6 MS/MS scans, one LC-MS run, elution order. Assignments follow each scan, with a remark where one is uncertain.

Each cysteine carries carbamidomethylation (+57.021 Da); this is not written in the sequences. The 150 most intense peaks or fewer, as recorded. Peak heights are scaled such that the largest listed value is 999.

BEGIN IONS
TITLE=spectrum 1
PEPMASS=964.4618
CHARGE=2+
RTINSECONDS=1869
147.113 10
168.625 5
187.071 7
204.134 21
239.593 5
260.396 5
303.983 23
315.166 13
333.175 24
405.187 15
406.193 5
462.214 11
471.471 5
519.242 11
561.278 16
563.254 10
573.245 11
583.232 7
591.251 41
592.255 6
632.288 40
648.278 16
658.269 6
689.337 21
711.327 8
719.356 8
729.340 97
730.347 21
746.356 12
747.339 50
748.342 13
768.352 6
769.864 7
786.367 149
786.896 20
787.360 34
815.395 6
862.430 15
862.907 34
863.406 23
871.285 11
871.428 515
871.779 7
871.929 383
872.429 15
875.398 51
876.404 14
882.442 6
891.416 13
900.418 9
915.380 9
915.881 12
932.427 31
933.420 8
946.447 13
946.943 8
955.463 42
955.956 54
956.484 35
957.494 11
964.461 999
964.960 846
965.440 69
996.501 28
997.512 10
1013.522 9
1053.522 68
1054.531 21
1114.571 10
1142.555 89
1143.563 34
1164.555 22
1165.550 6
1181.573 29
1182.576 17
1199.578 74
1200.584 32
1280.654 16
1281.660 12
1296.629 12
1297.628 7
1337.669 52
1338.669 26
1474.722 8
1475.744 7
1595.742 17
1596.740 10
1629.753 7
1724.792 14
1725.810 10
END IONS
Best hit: GEP[Oxidation]GPHGVQGPIGPP[Oxidation]GEEGK (likely, 70%); alternatively other (long shot, 30%)
Fragment matches: 147.113 y1+ +K; 204.134 y2+ +G; 333.175 y3+ +E; 462.214 y4+ +E; 519.242 y5+ +G; 632.288 y6+ +P[Oxidation]; 729.340 y7+ +P; 786.367 y8+ +G; 996.501 y10+ +PI; 1053.522 y11+ +G; 1181.573 y12+ +Q; 1280.654 y13+ +V; 1337.669 y14+ +G; 1474.722 y15+ +H; 871.428 y18++ +P[Oxidation]GP; 187.071 b2+ +GE; 591.251 b6+; 648.278 b7+ +G; 747.339 b8+ +V; 875.398 b9+ +Q; 932.427 b10+ +G; 1142.555 b12+ +PI; 1199.578 b13+ +G; 1296.629 b14+ +P; 1595.742 b17+ +P[Oxidation]GE; 1724.792 b18+ +E; 862.907 b18++; 891.416 b19++ +G; 315.166 y3-H2O+; 711.327 y7-H2O+; 768.352 y8-H2O+; 1164.555 y12-NH3+; 862.430 y18-H2O++; 573.245 b6-H2O+; 563.254 a6+; 955.463 precursor-H2O++; 955.956 precursor-NH3++; 964.461 precursor++; 405.187 internal P[Oxidation]GPH; 561.278 internal P[Oxidation]GPHGV; 583.232 internal PP[Oxidation]GEEG; 406.193 internal P[Oxidation]GPH M+1; 592.255 b6+ M+1; 730.347 y7+ M+1; 748.342 b8+ M+1; 863.406 b18++ M+1; 871.929 y18++ M+1; 872.429 y18++ M+2; 876.404 b9+ M+1; 964.960 precursor++ M+1; 997.512 y10+ M+1; 1054.531 y11+ M+1; 1143.563 b12+ M+1; 1165.550 y12-NH3+ M+1; 1182.576 y12+ M+1; 1200.584 b13+ M+1; 1281.660 y13+ M+1; 1297.628 b14+ M+1; 1338.669 y14+ M+1; 1596.740 b17+ M+1; 1725.810 b18+ M+1

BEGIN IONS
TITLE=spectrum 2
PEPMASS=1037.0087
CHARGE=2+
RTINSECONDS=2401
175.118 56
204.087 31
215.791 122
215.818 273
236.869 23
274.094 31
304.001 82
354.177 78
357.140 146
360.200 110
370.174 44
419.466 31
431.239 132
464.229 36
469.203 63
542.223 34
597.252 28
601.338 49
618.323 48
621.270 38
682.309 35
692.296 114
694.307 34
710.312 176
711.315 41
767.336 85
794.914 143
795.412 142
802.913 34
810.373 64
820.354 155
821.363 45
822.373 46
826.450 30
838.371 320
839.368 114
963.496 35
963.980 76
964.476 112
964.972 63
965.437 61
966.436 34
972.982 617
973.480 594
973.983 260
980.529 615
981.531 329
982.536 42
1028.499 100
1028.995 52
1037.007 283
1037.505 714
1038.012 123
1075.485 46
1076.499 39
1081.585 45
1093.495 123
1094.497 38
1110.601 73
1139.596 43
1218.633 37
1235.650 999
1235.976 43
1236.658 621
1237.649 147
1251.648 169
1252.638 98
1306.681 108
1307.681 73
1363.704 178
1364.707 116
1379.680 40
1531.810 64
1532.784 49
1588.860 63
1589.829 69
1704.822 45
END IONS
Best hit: GAP[Oxidation]GADGPAGAPGTPGPQGIAGQR (toss-up, 45%); alternatively other (toss-up, 55%)
Fragment matches: 175.118 y1+ +R; 360.200 y3+ +GQ; 431.239 y4+ +A; 601.338 y6+ +GI; 826.450 y8+ +PQ; 980.529 y10+ +PG; 1081.585 y11+ +T; 1235.650 y13+ +PG; 618.323 y13++; 1306.681 y14+ +A; 1363.704 y15+ +G; 1531.810 y17+ +PA; 794.914 y18++ +G; 972.982 y22++; 370.174 b5+; 542.223 b7+ +DG; 710.312 b9+ +PA; 767.336 b10+ +G; 838.371 b11+ +A; 1093.495 b14+ +PGT; 963.496 y10-NH3+; 1218.633 y13-NH3+; 963.980 y22-H2O++; 964.476 y22-NH3++; 621.270 b8-H2O+; 692.296 b9-H2O+; 820.354 b11-H2O+; 1075.485 b14-H2O+; 810.373 a11+; 1028.499 precursor-NH3++; 1037.007 precursor++; 357.140 internal P[Oxidation]GAD; 711.315 b9+ M+1; 795.412 y18++ M+1; 821.363 b11-H2O+ M+1; 822.373 b11-H2O+ M+2; 839.368 b11+ M+1; 964.972 y22-NH3++ M+1; 973.480 y22++ M+1; 973.983 y22++ M+2; 981.531 y10+ M+1; 982.536 y10+ M+2; 1028.995 precursor-NH3++ M+1; 1094.497 b14+ M+1; 1236.658 y13+ M+1; 1307.681 y14+ M+1; 1364.707 y15+ M+1

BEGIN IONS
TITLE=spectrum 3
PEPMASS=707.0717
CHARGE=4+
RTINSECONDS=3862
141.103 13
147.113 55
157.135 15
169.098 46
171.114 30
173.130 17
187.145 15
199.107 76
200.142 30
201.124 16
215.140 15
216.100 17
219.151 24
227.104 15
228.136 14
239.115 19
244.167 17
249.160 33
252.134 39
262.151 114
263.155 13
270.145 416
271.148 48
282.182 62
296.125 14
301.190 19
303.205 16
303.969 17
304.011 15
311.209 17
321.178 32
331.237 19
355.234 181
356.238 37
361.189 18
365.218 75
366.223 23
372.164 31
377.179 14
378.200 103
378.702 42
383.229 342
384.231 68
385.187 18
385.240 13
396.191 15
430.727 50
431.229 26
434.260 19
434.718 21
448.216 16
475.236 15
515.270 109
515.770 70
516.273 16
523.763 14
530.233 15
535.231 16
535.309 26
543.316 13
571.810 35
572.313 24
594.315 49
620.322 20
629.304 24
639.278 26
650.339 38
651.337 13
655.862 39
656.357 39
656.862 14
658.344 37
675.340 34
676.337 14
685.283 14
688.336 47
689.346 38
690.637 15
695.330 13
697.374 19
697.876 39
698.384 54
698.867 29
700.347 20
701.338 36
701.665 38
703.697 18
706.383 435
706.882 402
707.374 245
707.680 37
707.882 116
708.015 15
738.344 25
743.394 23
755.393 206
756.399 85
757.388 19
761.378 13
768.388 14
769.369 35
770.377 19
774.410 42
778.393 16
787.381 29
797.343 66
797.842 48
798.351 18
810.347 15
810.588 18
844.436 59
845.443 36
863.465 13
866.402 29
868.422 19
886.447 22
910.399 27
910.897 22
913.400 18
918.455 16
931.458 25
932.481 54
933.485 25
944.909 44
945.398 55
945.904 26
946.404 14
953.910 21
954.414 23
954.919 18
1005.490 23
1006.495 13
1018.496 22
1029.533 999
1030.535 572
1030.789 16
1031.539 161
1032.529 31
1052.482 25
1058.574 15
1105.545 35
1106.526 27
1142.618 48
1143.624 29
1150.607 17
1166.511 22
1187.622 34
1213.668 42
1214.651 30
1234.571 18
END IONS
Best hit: AYHYVEWRPM[Oxidation]DEPESYPDEIGPK at M+1 (toss-up, 60%); alternatively AYHYVEWRP[Oxidation]MDEPESYPDEIGPK at M+1 (long shot, 20%); alternatively AYHYVEW[Oxidation]RPMDEPESYPDEIGPK at M+1 (long shot, 5%)
The peaks do not settle the modification site.
Fragment matches under the best match: 147.113 y1+ +K; 244.167 y2+ +P; 301.190 y3+ +G; 543.316 y5+ +EI; 658.344 y6+ +D; 755.393 y7+ +P; 378.200 y7++; 918.455 y8+ +Y; 1005.490 y9+ +S; 738.344 y13++; 372.164 b3+ +AYH; 535.231 b4+ +Y; 797.343 b12++; 910.399 b14++ +PE; 953.910 b15++ +S; 690.637 b16+++ +Y; 944.909 b15-H2O++; 945.398 b15-NH3++; 378.702 y7++ M+1; 756.399 y7+ M+1; 797.842 b12++ M+1; 910.897 b14++ M+1; 945.904 b15-NH3++ M+1; 946.404 b15-NH3++ M+2; 954.414 b15++ M+1; 954.919 b15++ M+2; 1006.495 y9+ M+1

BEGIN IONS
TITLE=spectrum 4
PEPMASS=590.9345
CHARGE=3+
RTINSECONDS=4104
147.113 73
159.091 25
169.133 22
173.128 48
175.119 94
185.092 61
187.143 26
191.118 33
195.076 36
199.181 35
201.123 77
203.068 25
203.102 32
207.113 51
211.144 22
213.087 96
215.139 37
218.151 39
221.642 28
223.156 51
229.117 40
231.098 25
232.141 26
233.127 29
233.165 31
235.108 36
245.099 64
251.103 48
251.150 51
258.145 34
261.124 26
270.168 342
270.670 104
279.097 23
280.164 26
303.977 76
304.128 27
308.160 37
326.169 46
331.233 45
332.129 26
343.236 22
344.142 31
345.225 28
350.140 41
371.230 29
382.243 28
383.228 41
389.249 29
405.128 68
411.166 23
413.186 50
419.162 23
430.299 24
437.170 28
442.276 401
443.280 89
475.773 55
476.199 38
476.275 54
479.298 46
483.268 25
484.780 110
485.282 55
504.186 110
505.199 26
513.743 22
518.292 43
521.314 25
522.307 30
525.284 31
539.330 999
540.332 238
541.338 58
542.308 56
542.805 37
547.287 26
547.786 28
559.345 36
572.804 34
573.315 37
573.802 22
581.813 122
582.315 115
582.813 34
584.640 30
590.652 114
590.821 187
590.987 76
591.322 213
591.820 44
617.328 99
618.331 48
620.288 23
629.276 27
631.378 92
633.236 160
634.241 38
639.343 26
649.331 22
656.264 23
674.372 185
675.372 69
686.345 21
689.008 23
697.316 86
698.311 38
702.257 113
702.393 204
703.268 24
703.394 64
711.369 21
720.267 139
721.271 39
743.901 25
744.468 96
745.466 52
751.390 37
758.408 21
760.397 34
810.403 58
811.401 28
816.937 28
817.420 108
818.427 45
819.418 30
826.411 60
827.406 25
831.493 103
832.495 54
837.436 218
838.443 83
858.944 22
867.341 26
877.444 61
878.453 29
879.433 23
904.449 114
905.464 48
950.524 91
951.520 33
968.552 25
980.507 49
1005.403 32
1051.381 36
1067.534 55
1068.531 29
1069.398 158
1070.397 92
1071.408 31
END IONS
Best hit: PM[Oxidation]CVESFSDYPPLGR (likely, 65%); alternatively P[Oxidation]MCVESFSDYPPLGR (long shot, 35%)
The peaks do not settle the modification site.
Fragment matches under the best match: 175.119 y1+ +R; 232.141 y2+ +G; 345.225 y3+ +L; 442.276 y4+ +P; 221.642 y4++; 539.330 y5+ +P; 270.168 y5++; 702.393 y6+ +Y; 817.420 y7+ +D; 904.449 y8+ +S; 245.099 b2+ +PM[Oxidation]; 405.128 b3+ +C; 633.236 b5+ +VE; 720.267 b6+ +S; 867.341 b7+ +F; 1069.398 b9+ +SD; 522.307 y5-NH3+; 702.257 b6-H2O+; 1005.403 b9-CH4SO+; 1051.381 b9-H2O+; 201.123 internal VE-CO; 203.068 internal SD; 207.113 internal SF-CO; 211.144 internal PL; 229.117 internal VE; 233.127 internal YP-CO; 235.108 internal SF; 251.103 internal DY-CO; 261.124 internal YP; 279.097 internal DY; 270.670 y5++ M+1; 443.280 y4+ M+1; 540.332 y5+ M+1; 541.338 y5+ M+2; 634.241 b5+ M+1; 703.394 y6+ M+1; 721.271 b6+ M+1; 818.427 y7+ M+1; 1070.397 b9+ M+1; 1071.408 b9+ M+2

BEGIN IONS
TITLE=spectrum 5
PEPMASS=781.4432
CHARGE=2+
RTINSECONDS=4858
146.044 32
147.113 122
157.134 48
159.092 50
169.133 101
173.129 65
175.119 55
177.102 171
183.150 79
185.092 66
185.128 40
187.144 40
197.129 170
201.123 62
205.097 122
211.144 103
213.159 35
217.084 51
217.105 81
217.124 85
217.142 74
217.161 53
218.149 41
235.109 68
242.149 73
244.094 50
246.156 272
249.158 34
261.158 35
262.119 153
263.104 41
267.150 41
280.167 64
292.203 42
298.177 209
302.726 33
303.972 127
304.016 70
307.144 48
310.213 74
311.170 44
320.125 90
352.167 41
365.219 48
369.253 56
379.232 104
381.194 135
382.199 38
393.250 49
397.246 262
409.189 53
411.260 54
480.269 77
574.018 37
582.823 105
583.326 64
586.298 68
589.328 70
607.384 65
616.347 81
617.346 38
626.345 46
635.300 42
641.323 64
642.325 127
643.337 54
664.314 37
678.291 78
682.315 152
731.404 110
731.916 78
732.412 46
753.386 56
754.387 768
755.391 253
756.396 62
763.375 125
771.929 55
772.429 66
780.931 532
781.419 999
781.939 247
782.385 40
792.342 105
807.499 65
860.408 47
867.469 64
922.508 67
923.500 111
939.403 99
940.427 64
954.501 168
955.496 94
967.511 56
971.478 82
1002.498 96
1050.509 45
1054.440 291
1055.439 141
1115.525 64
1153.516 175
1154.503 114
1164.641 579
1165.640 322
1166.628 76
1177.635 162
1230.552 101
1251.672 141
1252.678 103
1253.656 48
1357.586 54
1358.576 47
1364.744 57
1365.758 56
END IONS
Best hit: VPLSPLSLPAGPADAR at M+1 (near certain, 99%)
Calculated mass: 1559.8671 Da
Explained intensity: 38%
Fragment matches: 175.119 y1+ +R; 246.156 y2+ +A; 586.298 y6+; 754.387 y8+ +PA; 867.469 y9+ +L; 954.501 y10+ +S; 1164.641 y12+ +PL; 582.823 y12++; 1251.672 y13+ +S; 626.345 y13++; 1364.744 y14+ +L; 731.404 y15++ +P; 197.129 b2+ +VP; 310.213 b3+ +L; 397.246 b4+ +S; 607.384 b6+ +PL; 807.499 b8+ +SL; 292.203 b3-H2O+; 379.232 b4-H2O+; 169.133 a2+; 369.253 a4+; 772.429 precursor-NH3++; 280.167 internal PLS-H2O; 298.177 internal PLS; 411.260 internal LSPL; 583.326 y12++ M+1; 755.391 y8+ M+1; 756.396 y8+ M+2; 955.496 y10+ M+1; 1165.640 y12+ M+1; 1252.678 y13+ M+1; 1365.758 y14+ M+1

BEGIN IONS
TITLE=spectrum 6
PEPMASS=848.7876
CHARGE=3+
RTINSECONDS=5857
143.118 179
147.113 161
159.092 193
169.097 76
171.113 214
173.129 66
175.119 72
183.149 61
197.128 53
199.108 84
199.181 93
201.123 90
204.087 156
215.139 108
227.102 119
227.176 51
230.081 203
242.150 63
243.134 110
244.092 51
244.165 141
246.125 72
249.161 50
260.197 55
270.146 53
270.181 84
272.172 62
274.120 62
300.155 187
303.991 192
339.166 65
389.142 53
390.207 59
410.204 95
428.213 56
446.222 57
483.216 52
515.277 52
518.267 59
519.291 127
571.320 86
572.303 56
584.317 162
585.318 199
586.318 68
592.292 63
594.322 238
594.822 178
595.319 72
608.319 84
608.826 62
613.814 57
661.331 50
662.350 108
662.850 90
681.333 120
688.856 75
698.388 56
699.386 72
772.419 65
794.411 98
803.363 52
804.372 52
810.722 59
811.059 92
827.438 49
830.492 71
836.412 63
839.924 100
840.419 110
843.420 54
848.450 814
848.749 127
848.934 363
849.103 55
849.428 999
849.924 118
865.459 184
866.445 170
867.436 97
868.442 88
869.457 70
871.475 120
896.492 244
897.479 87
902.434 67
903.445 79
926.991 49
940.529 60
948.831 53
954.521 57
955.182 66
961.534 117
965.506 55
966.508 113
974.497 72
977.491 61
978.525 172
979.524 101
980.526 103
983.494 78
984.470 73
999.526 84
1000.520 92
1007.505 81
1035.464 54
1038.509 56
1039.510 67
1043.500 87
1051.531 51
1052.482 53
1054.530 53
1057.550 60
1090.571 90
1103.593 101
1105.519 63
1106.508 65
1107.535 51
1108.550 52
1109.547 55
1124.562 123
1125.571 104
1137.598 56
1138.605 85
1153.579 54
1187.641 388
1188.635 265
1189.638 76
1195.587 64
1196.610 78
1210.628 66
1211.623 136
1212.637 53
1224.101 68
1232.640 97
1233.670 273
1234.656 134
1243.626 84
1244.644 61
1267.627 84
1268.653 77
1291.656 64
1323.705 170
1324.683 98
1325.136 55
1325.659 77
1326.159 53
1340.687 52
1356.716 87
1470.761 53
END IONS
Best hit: LSDSQKLPTSWLPEMTSPVISVK at M+1 (very likely, 90%)
Calculated mass: 2542.3353 Da
Explained intensity: 22%
Fragment matches: 147.113 y1+ +K; 830.492 y8+; 961.534 y9+ +M; 1090.571 y10+ +E; 1187.641 y11+ +P; 594.322 y11++; 201.123 b2+ +LS; 772.419 b7+; 869.457 b8+ +P; 1057.550 b10+ +TS; 1243.626 b11+ +W; 1356.716 b12+ +L; 215.139 y4-NH3++; 585.318 y11-H2O++; 613.814 b11-NH3++; 173.129 a2+; 848.450 precursor+++; 159.092 immonium W; 594.822 y11++ M+1; 595.319 y11++ M+2; 1188.635 y11+ M+1; 1189.638 y11+ M+2

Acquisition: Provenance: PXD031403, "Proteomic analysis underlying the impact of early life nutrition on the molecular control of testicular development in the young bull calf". The sample was prepared from Bos taurus. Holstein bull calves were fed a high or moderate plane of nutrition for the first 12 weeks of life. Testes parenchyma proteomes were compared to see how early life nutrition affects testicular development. Experimental condition: material: testes parenchyma. Digestion protease: trypsin. The mass spectrometer used was Q Exactive, with HCD as the fragmentation method.